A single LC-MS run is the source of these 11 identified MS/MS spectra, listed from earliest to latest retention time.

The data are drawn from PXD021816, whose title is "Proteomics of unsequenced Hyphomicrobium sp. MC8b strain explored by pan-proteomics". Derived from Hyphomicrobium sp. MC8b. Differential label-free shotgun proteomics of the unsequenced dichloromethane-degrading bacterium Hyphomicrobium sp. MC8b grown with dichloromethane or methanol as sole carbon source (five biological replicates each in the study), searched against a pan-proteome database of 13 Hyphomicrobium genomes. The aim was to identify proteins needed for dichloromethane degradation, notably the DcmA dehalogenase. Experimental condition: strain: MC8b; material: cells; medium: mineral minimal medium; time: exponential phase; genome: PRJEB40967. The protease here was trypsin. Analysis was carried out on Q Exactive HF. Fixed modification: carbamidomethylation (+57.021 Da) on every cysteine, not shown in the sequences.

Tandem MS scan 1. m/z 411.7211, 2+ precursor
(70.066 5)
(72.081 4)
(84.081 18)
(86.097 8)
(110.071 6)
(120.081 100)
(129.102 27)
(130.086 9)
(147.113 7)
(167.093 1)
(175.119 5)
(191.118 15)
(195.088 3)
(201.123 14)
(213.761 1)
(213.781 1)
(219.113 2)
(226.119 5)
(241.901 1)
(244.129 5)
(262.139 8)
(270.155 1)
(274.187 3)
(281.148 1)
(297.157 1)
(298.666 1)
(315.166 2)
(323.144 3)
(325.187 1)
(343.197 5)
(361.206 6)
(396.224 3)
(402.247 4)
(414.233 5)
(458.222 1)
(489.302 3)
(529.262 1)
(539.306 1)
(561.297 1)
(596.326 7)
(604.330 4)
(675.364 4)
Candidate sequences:
  FADKVDK: very strong
Fragment assignments: 120.08 [imm F]; 129.10 [y1-H2O]; 84.08 [imm K-NH3]; 191.12 [a2]; 130.09 [y1-NH3]; 262.14 [y2]; 147.11 [y1]; 361.21 [y3]; 244.13 [y2-H2O]; 343.20 [y3-H2O]; 414.23 [int(ADKV)]; 604.33 [y5]; 72.08 [imm V]; 675.36 [y6]; 489.30 [y4]; 219.11 [b2]; 315.17 [int(ADK)]; 561.30 [b5]; 458.22 [int(DKVD)]

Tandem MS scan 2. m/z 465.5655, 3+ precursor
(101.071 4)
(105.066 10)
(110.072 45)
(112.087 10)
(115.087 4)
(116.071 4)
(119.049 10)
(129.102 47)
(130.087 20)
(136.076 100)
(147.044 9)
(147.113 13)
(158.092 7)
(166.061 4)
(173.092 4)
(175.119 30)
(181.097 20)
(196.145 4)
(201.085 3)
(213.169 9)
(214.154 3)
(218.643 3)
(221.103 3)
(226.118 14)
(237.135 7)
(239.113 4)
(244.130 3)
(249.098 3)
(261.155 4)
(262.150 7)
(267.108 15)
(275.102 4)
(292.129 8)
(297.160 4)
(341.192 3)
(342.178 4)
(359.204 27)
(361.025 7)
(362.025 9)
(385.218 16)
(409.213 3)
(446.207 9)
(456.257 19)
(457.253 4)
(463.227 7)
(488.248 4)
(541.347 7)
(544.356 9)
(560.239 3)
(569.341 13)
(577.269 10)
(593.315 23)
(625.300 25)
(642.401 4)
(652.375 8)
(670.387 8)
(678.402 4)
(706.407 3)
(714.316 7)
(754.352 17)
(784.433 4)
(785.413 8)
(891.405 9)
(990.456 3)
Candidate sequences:
  YQIVHEHEPSR: very strong
Fragment assignments: 136.08 [imm Y]; 110.07 [imm H]; 175.12 [y1]; 359.20 [y3]; 625.30 [y5]; 754.35 [y6]; 267.11 [int(HE)]; 112.09 [imm R-NH3]; 446.21 [y7^2+]; 891.41 [y7]; 292.13 [b2]; 158.09 [y1-NH3]; 262.15 [y2]; 237.14 [int(VH)]; 239.11 [int(HE-CO)]; 101.07 [imm Q]; 342.18 [y3-NH3]; 275.10 [b2-NH3]; 488.25 [y4]; 249.10 [int(HE-H2O)]; 341.19 [y3-H2O]

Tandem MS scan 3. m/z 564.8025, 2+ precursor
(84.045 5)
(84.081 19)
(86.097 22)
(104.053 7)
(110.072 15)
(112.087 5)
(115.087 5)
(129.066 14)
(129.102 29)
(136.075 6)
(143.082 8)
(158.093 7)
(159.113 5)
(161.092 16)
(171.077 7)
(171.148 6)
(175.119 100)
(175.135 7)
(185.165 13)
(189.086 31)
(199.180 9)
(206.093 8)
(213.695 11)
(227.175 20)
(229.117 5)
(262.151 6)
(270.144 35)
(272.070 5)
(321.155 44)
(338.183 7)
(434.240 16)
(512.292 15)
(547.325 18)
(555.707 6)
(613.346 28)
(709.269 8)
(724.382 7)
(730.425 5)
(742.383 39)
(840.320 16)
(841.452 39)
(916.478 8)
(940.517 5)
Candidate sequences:
  TSVVETHISR: very strong
Fragment assignments: 175.12 [y1]; 742.38 [y6]; 841.45 [y7]; 270.14 [b3-H2O]; 189.09 [b2]; 613.35 [y5]; 86.10 [imm L/I]; 161.09 [a2]; 434.24 [b8^2+]; 512.29 [y4]; 110.07 [imm H]; 171.08 [b2-H2O]; 724.38 [y6-H2O]; 338.18 [int(HIS)]; 158.09 [y1-NH3]; 262.15 [y2]; 940.52 [y8]; 229.12 [int(VE)]; 112.09 [imm R-NH3]; 84.05 [imm E-H2O]

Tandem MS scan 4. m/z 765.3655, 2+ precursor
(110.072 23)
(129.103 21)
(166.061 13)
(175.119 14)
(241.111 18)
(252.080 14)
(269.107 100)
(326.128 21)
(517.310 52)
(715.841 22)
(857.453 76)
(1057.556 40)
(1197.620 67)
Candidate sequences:
  MHGM[+15.9949]SLGPADLAASR: strong
Fragment assignments: 269.11 [b2]; 857.45 [y9]; 1197.62 [y13-CH4SO]; 517.31 [y5]; 1057.56 [y11]; 110.07 [imm H]; 326.13 [b3]; 241.11 [a2]; 175.12 [y1]

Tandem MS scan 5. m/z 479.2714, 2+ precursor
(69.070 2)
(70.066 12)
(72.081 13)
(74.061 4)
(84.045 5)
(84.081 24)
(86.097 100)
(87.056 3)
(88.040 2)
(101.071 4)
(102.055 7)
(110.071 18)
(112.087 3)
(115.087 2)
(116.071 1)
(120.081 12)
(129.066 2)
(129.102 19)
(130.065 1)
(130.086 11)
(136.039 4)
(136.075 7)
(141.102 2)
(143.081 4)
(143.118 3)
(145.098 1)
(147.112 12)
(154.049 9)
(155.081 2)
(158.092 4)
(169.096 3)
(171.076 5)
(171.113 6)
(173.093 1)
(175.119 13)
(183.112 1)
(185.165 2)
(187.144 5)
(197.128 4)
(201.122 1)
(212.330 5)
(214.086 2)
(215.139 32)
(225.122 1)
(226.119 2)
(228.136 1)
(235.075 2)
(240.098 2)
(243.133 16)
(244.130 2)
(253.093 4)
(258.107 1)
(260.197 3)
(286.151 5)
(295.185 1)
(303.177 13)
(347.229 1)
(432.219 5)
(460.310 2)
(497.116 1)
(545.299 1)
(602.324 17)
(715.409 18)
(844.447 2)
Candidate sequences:
  LELGIEQR: very strong
Fragment assignments: 86.10 [imm L/I]; 215.14 [a2]; 715.41 [y6]; 602.32 [y5]; 243.13 [b2]; 303.18 [y2]; 175.12 [y1]; 102.06 [imm E]; 171.11 [int(LG)]; 432.22 [y3]; 84.05 [imm E-H2O]; 286.15 [y2-NH3]; 158.09 [y1-NH3]; 101.07 [imm Q]; 112.09 [imm R-NH3]; 143.12 [int(LG-CO)]; 240.10 [int(EQ-H2O)]; 844.45 [y7]; 545.30 [y4]; 258.11 [int(EQ)]; 225.12 [b2-H2O]

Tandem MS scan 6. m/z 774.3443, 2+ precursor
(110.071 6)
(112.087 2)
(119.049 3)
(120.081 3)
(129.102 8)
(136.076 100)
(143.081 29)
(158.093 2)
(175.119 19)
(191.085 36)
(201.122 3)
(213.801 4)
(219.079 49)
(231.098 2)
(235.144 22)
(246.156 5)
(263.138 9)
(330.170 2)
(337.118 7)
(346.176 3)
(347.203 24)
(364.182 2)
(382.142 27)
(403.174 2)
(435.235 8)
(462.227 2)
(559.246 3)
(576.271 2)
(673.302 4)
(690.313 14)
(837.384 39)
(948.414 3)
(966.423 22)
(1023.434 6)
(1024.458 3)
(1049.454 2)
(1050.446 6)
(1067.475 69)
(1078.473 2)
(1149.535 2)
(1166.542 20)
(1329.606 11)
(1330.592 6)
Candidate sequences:
  SMYVTEFNNDTAR: very strong
Fragment assignments: 136.08 [imm Y]; 1067.48 [y9]; 219.08 [b2]; 837.38 [y7]; 191.09 [a2]; 382.14 [b3]; 347.20 [y3]; 235.14 [int(YV-CO)]; 966.42 [y8]; 1166.54 [y10]; 175.12 [y1]; 690.31 [y6]; 1329.61 [y11]; 263.14 [int(YV)]; 1050.45 [y9-NH3]; 246.16 [y2]; 201.12 [int(VT)]; 559.25 [y5-NH3]; 948.41 [y8-H2O]; 120.08 [imm F]; 462.23 [y4]; 158.09 [y1-NH3]; 112.09 [imm R-NH3]; 231.10 [int(TE)]; 576.27 [y5]; 1049.45 [y9-H2O]

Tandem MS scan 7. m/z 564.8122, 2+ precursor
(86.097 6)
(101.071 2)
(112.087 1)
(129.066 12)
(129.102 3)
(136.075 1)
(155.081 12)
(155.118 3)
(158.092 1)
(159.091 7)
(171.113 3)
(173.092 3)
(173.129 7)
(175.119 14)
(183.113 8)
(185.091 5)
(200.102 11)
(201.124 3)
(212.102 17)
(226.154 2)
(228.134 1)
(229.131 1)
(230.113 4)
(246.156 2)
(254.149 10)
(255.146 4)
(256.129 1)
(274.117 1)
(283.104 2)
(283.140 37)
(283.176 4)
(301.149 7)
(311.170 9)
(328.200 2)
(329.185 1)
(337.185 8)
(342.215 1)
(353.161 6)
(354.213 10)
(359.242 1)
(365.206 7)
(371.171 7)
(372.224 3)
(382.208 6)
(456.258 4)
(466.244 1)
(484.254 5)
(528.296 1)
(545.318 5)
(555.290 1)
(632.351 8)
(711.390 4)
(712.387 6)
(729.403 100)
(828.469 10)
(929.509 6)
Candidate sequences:
  AGATVPSWLAR: very strong
Fragment assignments: 729.40 [y6]; 283.14 [b4-H2O]; 212.10 [int(GAT-H2O)]; 175.12 [y1]; 155.08 [int(AT-H2O)]; 129.07 [b2]; 200.10 [b3]; 828.47 [y7]; 183.11 [int(TV-H2O)]; 632.35 [y5]; 301.15 [b4]; 173.13 [int(TV-CO)]; 365.21 [y6^2+]; 159.09 [imm W]; 371.17 [int(PSW)]; 929.51 [y8]; 382.21 [b5-H2O]; 353.16 [int(PSW-H2O)]; 712.39 [y6-NH3]; 86.10 [imm L/I]; 484.25 [int(PSWL)]; 545.32 [y4]; 185.09 [int(PS)]; 230.11 [int(GAT)]; 711.39 [y6-H2O]; 456.26 [y8-H2O^2+]; 201.12 [int(TV)]; 173.09 [int(AT)]; 101.07 [a2]; 246.16 [y2]; 274.12 [int(SW)]; 555.29 [int(PSWLA)]; 229.13 [y2-NH3]; 359.24 [y3]; 112.09 [imm R-NH3]; 158.09 [y1-NH3]; 342.22 [y3-NH3]; 528.30 [y4-NH3]

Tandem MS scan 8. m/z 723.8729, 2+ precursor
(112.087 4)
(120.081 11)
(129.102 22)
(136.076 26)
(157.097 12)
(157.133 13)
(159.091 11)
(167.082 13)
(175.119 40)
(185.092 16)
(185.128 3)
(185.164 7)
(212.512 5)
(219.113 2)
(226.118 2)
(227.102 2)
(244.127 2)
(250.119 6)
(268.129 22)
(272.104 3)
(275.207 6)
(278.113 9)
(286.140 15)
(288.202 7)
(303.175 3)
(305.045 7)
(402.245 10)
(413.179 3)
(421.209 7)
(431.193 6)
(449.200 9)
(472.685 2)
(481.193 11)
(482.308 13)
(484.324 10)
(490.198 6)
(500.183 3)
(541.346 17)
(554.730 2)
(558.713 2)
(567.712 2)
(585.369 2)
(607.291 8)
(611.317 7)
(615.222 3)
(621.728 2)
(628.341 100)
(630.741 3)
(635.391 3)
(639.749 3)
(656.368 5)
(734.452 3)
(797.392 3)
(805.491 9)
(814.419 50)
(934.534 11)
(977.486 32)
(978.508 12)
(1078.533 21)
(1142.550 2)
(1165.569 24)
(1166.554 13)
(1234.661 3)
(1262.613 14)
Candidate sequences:
  IAPSTYWPEVQR: very strong
Fragment assignments: 628.34 [y5]; 814.42 [y6]; 175.12 [y1]; 977.49 [y7]; 136.08 [imm Y]; 1165.57 [y9]; 268.13 [int(PST-H2O)]; 1078.53 [y8]; 185.09 [int(PS)]; 286.14 [int(PST)]; 1262.61 [y10]; 157.13 [a2]; 167.08 [int(PS-H2O)]; 157.10 [int(PS-CO)]; 159.09 [imm W]; 402.25 [y3]; 449.20 [int(PSTY)]; 611.32 [y5-NH3]; 112.09 [imm R-NH3]; 797.39 [y6-NH3]; 185.13 [b2]; 303.18 [y2]; 413.18 [int(WPE)]; 227.10 [int(PE)]
Likely also present: IVDGKEAVTFLVR, 2+, precursor 723.92. Ions: 635.39 [y5]; 734.45 [y6]; 805.49 [y7]; 934.53 [y8]

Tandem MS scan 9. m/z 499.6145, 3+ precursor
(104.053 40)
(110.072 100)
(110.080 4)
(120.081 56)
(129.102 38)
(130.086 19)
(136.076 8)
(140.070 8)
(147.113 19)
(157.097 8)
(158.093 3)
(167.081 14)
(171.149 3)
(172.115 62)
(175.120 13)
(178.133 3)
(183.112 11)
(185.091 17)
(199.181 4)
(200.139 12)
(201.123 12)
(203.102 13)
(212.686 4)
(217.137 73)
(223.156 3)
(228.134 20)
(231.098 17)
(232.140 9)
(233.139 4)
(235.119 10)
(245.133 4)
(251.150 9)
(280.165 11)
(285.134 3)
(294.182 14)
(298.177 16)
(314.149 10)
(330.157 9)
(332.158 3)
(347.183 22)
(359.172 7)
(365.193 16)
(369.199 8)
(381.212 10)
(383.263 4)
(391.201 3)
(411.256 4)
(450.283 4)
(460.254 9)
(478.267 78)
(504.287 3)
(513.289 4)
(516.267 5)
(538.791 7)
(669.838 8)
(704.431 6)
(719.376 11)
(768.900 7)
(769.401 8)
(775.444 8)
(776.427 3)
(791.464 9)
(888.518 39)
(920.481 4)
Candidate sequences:
  MINIHPSLLPSFK: very strong
Fragment assignments: 110.07 [imm H]; 478.27 [y4]; 217.14 [a2]; 120.08 [imm F]; 104.05 [imm M]; 888.52 [y8]; 129.10 [y1-H2O]; 228.13 [int(IN)]; 147.11 [y1]; 130.09 [y1-NH3]; 185.09 [int(PS)]; 298.18 [int(PSL)]; 365.19 [int(NIH)]; 167.08 [int(PS-H2O)]; 294.18 [y2]; 200.14 [int(IN-CO)]; 201.12 [int(SL)]; 280.17 [int(PSL-H2O)]; 183.11 [int(SL-H2O)]; 314.15 [int(PSF-H2O)]; 235.12 [int(HP)]; 381.21 [y3]; 791.46 [y7]; 251.15 [int(IH)]; 460.25 [y4-H2O]; 157.10 [int(PS-CO)]; 359.17 [b3]; 704.43 [y6]; 245.13 [b2]; 411.26 [int(PSLL)]; 513.29 [y9^2+]; 504.29 [y9-H2O^2+]; 223.16 [int(IH-CO)]; 332.16 [int(PSF)]

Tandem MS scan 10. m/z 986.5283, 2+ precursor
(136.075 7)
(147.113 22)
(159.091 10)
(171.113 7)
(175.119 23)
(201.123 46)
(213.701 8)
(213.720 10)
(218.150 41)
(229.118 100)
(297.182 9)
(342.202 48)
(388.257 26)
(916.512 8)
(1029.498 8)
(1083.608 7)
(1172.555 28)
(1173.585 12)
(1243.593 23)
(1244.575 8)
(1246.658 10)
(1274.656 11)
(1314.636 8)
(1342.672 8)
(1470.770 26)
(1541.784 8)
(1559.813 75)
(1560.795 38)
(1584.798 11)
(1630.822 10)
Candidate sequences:
  DLLAPTDYPRLDVDAVAK: strong
Fragment assignments: 229.12 [b2]; 1559.81 [y14]; 342.20 [b3]; 201.12 [a2]; 218.15 [y2]; 388.26 [y4]; 147.11 [y1]; 1584.80 [b14]; 1630.82 [y15]; 1246.66 [y11]; 1541.78 [y14-H2O]; 1083.61 [y10]; 136.08 [imm Y]; 171.11 [int(AV)]

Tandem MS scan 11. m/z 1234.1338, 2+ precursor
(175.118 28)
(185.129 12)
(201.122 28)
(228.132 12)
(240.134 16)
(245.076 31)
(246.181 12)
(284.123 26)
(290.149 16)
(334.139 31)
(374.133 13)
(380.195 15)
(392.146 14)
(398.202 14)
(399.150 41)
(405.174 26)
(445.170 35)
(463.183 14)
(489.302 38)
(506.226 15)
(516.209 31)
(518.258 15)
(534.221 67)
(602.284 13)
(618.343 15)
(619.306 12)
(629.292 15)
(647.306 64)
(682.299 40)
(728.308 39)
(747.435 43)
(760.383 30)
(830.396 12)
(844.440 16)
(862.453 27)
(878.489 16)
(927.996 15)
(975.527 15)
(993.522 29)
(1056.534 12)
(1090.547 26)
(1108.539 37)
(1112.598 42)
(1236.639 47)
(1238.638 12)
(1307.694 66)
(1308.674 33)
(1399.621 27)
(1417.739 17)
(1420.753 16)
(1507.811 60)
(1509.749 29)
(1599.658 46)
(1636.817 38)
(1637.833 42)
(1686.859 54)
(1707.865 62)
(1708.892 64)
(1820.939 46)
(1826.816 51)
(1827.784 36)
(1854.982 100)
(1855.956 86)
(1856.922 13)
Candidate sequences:
  EDFAALLAESLAKDDLFEGSVVK: very strong
Fragment assignments: 534.22 [b5]; 1307.69 [y12]; 647.31 [b6]; 1707.87 [y16]; 1507.81 [y14]; 1236.64 [y11]; 1820.94 [y17]; 1637.83 [y15 M+1]; 1636.82 [y15]; 489.30 [y5]; 1108.54 [y10]; 445.17 [b4-H2O]; 245.08 [b2]; 516.21 [b5-H2O]; 334.14 [int(DFA)]; 760.38 [b7]; 993.52 [y9]; 201.12 [int(SL)]; 1090.55 [y10-H2O]; 405.17 [int(DFAA)]; 878.49 [y8]; 290.15 [int(FAA)]; 1420.75 [y13]; 629.29 [b6-H2O]; 975.53 [y9-H2O]; 618.34 [y6]; 506.23 [a5]; 463.18 [b4]; 392.15 [b3]; 374.13 [b3-H2O]; 185.13 [int(AL)]; 619.31 [a6]; 246.18 [y2]